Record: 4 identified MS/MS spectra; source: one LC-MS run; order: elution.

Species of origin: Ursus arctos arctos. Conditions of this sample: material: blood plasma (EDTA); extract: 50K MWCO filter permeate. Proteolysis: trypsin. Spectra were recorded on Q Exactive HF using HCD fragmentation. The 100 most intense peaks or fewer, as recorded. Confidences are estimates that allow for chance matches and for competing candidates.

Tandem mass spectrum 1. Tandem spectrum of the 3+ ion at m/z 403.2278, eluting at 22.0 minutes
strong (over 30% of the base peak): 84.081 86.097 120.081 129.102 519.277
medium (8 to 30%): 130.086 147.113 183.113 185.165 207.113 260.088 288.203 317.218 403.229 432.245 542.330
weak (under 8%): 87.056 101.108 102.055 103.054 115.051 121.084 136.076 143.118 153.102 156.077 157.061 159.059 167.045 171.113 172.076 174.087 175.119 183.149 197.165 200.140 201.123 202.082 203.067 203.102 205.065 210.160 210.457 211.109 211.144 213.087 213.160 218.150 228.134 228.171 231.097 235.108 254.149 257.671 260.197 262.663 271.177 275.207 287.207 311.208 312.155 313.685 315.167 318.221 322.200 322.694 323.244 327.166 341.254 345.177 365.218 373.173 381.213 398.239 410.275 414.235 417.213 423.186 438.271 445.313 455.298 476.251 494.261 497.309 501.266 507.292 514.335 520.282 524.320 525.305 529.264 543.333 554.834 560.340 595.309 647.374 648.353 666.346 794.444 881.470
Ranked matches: {"KVLNSFSDGLK": "99%"}
Modified residues: none; Error: +0.6 ppm; Explained intensity: 74%; Bond coverage: 9 of 10; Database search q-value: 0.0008
Interpreted peaks: 84.08 -> K-NH3 immonium | 86.10 -> L/I immonium | 87.06 -> N immonium | 101.11 -> a1+ | 120.08 -> F immonium | 121.08 -> F immonium M+1 | 129.10 -> y1-H2O+ | 130.09 -> y1-NH3+ | 143.12 -> GL-CO internal | 147.11 -> y1+ | 171.11 -> GL internal | 174.09 -> NS-CO internal | 185.17 -> VL-CO internal | 200.14 -> LN-CO internal | 202.08 -> NS internal | 203.07 -> SD internal | 207.11 -> SF-CO internal | 210.16 -> b2-H2O+ | 211.14 -> b2-NH3+ | 213.16 -> VL internal | 228.13 -> LN internal | 228.17 -> b2+ | 235.11 -> SF internal | 260.09 -> SDG internal | 260.20 -> y2+ | 262.66 -> b5-H2O++ | 315.17 -> LNS internal | 317.22 -> y3+ | 318.22 -> y3+ M+1 | 323.24 -> b3-H2O+ | 341.25 -> b3+ | 373.17 -> SDGL internal | 403.23 -> precursor+++ | 414.24 -> y4-H2O+ | 432.25 -> y4+ | 438.27 -> b4-NH3+ | 455.30 -> b4+ | 501.27 -> y5-H2O+ | 514.34 -> a5+ | 519.28 -> y5+ | 520.28 -> y5+ M+1 | 524.32 -> b5-H2O+ | 525.31 -> b5-NH3+ | 542.33 -> b5+ | 543.33 -> b5+ M+1 | 666.35 -> y6+

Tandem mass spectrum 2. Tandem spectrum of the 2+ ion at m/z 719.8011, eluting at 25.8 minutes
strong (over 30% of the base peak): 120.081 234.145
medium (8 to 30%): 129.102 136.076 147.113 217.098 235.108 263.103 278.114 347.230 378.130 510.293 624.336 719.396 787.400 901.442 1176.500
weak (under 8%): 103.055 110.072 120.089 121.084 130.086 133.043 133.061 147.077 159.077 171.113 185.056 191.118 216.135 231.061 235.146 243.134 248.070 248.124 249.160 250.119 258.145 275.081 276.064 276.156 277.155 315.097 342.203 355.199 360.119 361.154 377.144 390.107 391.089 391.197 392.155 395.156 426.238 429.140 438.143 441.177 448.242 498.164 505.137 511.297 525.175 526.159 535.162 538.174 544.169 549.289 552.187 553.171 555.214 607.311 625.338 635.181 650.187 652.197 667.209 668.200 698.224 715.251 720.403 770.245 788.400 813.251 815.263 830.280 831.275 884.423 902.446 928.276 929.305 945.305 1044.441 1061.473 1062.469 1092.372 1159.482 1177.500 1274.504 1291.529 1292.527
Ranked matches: {"FDDC(+57.02)NYNYISK": "99%"}
Modified residues: carbamidomethylation on C4; Error: +0.4 ppm; Explained intensity: 76%; Bond coverage: 10 of 10; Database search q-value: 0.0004
Interpreted peaks: 120.08 -> F immonium | 121.08 -> F immonium M+1 | 129.10 -> y1-H2O+ | 130.09 -> y1-NH3+ | 133.04 -> C(cam) immonium | 136.08 -> Y immonium | 147.11 -> y1+ | 216.14 -> y2-H2O+ | 231.06 -> DD internal | 234.15 -> y2+ | 235.11 -> a2+ | 235.15 -> y2+ M+1 | 248.07 -> DC(+57.02)-CO internal | 249.16 -> YI-CO internal | 250.12 -> NY-CO internal | 263.10 -> b2+ | 275.08 -> C(+57.02)N internal | 276.06 -> DC(+57.02) internal | 277.16 -> YI internal | 278.11 -> NY internal | 347.23 -> y3+ | 360.12 -> b3-H2O+ | 378.13 -> b3+ | 390.11 -> DC(+57.02)N internal | 391.09 -> DDC(+57.02) internal | 391.20 -> NYI internal | 392.16 -> NYN internal | 438.14 -> C(+57.02)NY internal | 441.18 -> YNY internal | 505.14 -> DDC(+57.02)N internal | 510.29 -> y4+ | 511.30 -> y4+ M+1 | 552.19 -> C(+57.02)NYN internal | 553.17 -> DC(+57.02)NY internal | 607.31 -> y5-NH3+ | 624.34 -> y5+ | 625.34 -> y5+ M+1 | 635.18 -> b5-NH3+ | 652.20 -> b5+ | 787.40 -> y6+ | 788.40 -> y6+ M+1 | 815.26 -> b6+ | 884.42 -> y7-NH3+ | 901.44 -> y7+ | 902.45 -> y7+ M+1 | 929.31 -> b7+ | 1044.44 -> y8-NH3+ | 1061.47 -> y8+ | 1062.47 -> y8+ M+1 | 1092.37 -> b8+ | 1159.48 -> y9-NH3+ | 1176.50 -> y9+ | 1177.50 -> y9+ M+1 | 1274.50 -> y10-NH3+ | 1291.53 -> y10+ | 1292.53 -> y10+ M+1

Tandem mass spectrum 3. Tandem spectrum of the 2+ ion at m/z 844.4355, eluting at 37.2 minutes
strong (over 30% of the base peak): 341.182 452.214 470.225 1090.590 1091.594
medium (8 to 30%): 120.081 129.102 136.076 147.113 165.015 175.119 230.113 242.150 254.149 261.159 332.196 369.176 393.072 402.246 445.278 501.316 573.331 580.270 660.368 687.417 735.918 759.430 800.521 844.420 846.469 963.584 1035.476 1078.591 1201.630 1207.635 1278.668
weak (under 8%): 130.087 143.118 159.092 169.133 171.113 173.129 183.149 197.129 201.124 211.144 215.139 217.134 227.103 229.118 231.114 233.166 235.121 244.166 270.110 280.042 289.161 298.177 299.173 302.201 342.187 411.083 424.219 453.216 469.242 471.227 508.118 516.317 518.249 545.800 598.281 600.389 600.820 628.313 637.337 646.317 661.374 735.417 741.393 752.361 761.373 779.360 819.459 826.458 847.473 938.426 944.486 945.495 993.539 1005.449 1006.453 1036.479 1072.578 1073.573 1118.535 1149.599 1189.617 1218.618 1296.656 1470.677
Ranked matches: {"IFMFGFALKDEQNK": "90%"}
Modified residues: none; Error: +7.4 ppm; Explained intensity: 10%; Bond coverage: 7 of 13; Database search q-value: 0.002; From protein: Alpha-1-acid glycoprotein (LOC103680130, A0A384DLK6)
Interpreted peaks: 120.08 -> F immonium | 129.10 -> y1-H2O+ | 130.09 -> y1-NH3+ | 147.11 -> y1+ | 233.17 -> a2+ | 261.16 -> b2+ | 518.25 -> y4+ | 761.37 -> y6+ | 779.36 -> y13-NH3++ | 945.50 -> y8+ | 1149.60 -> y10+ | 1296.66 -> y11+

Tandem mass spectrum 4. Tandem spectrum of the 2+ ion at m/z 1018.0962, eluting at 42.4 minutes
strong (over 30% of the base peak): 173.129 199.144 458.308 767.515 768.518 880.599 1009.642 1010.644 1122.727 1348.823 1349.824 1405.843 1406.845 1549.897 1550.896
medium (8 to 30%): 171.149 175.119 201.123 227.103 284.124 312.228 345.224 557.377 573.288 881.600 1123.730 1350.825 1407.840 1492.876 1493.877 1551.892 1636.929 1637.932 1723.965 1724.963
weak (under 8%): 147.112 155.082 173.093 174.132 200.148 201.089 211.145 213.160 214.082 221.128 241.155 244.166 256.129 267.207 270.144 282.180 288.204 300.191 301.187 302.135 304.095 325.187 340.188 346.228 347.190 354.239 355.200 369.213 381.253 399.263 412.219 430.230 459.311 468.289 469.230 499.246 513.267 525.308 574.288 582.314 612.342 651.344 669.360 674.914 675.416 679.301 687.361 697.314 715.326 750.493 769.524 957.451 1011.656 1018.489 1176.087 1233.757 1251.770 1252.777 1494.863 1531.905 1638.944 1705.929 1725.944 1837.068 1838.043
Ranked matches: {"VVLSSGSGPELELPLVLGLR": "99%"}
Modified residues: none; Error: +2.6 ppm; Explained intensity: 87%; Bond coverage: 17 of 19; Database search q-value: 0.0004
Interpreted peaks: 155.08 -> GP internal | 171.15 -> a2+ | 173.13 -> LS-CO internal | 174.13 -> LS-CO internal M+1 | 175.12 -> y1+ | 199.14 -> b2+ | 200.15 -> b2+ M+1 | 201.12 -> LS internal | 211.15 -> LP internal | 213.16 -> VL internal | 227.10 -> PE internal | 282.18 -> VLS-H2O internal | 284.12 -> GPE internal | 288.20 -> y2+ | 300.19 -> VLS internal | 312.23 -> b3+ | 340.19 -> PEL internal | 345.22 -> y3+ | 346.23 -> y3+ M+1 | 381.25 -> b4-H2O+ | 399.26 -> b4+ | 458.31 -> y4+ | 459.31 -> y4+ M+1 | 469.23 -> PELE internal | 525.31 -> b6-H2O+ | 557.38 -> y5+ | 582.31 -> PELEL internal | 612.34 -> b7-H2O+ | 669.36 -> b8-H2O+ | 674.91 -> y12++ | 675.42 -> y12++ M+1 | 687.36 -> b8+ | 750.49 -> y7-NH3+ | 767.52 -> y7+ | 768.52 -> y7+ M+1 | 769.52 -> y7+ M+2 | 880.60 -> y8+ | 881.60 -> y8+ M+1 | 1009.64 -> y9+ | 1010.64 -> y9+ M+1 | 1011.66 -> y9+ M+2 | 1122.73 -> y10+ | 1123.73 -> y10+ M+1 | 1233.76 -> y11-H2O+ | 1251.77 -> y11+ | 1252.78 -> y11+ M+1 | 1348.82 -> y12+ | 1349.82 -> y12+ M+1 | 1350.83 -> y12+ M+2 | 1405.84 -> y13+ | 1406.85 -> y13+ M+1 | 1407.84 -> y13+ M+2 | 1492.88 -> y14+ | 1493.88 -> y14+ M+1 | 1549.90 -> y15+ | 1550.90 -> y15+ M+1 | 1551.89 -> y15+ M+2 | 1636.93 -> y16+ | 1637.93 -> y16+ M+1 | 1638.94 -> y16+ M+2 | 1723.97 -> y17+ | 1724.96 -> y17+ M+1